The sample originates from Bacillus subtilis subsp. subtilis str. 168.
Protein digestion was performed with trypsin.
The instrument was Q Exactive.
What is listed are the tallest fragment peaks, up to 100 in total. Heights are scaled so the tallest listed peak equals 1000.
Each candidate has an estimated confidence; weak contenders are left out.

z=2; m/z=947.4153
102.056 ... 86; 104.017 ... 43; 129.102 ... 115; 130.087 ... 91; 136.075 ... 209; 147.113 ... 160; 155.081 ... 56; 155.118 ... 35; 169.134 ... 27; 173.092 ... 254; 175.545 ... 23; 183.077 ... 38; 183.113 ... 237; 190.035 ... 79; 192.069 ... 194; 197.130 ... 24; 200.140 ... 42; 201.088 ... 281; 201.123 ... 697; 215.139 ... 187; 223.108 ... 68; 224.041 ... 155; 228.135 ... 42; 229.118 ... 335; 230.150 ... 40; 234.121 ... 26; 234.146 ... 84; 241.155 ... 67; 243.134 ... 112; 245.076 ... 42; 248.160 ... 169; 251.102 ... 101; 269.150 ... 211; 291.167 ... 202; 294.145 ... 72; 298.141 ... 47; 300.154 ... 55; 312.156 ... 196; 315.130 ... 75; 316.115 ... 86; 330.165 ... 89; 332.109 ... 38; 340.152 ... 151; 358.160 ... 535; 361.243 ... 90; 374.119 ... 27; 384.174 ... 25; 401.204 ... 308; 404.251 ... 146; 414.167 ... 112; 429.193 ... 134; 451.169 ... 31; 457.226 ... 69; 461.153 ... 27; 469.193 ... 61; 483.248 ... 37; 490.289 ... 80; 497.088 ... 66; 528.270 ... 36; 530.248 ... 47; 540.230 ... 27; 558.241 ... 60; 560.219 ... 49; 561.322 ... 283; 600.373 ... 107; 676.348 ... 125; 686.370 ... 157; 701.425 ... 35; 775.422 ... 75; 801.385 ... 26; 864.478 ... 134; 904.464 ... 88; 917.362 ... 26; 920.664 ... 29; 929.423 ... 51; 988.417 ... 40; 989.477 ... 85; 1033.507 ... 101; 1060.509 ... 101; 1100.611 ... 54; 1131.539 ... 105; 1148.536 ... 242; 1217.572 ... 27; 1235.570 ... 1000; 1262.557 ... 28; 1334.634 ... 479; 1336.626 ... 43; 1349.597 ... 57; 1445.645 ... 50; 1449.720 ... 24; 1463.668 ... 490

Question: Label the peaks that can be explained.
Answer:
201.123  y2-17
136.075  imm Y
147.113  y1
686.370  y6
129.102  y1-18
414.167  b3
1131.539  y11
251.102  b2
1060.509  y10
130.087  y1-17
102.056  imm E
989.477  y9
223.108  a2
200.140  y2-18
801.385  y7

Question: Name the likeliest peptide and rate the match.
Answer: SYYMSMAASTDPEELAK
How sure: high
Alternative assignments: -